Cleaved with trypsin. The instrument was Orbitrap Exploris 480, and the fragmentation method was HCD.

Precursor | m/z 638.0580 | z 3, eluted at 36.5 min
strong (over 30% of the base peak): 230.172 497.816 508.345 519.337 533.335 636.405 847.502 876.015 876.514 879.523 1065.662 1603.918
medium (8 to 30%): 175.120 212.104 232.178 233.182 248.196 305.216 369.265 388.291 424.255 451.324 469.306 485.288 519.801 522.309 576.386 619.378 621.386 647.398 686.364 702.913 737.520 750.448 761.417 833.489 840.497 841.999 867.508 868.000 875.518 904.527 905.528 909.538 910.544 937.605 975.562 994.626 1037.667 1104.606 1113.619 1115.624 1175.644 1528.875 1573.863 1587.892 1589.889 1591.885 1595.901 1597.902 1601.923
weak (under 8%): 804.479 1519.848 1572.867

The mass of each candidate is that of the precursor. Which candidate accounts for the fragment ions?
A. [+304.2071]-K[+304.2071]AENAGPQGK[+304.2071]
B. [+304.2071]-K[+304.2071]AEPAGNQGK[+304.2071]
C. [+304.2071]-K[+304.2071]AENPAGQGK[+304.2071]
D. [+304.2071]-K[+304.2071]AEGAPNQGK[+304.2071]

Choice D ([+304.2071]-K[+304.2071]AEGAPNQGK[+304.2071]). Series b and y, matched ions: 11 for A, 12 for B, 11 for C and 18 for D.

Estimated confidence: firm, 99%
Matched peaks:
451.324 y1
508.345 y2
636.405 y3
750.448 y4
847.502 y5
424.255 y5^2
975.562 y7
1104.606 y8
1175.644 y9
737.520 b1
369.265 b1^2
937.605 b3
469.306 b3^2
994.626 b4
497.816 b4^2
1065.662 b5
533.335 b5^2
702.913 b8^2
619.378 y3-NH3
1037.667 a5
305.216 whole tag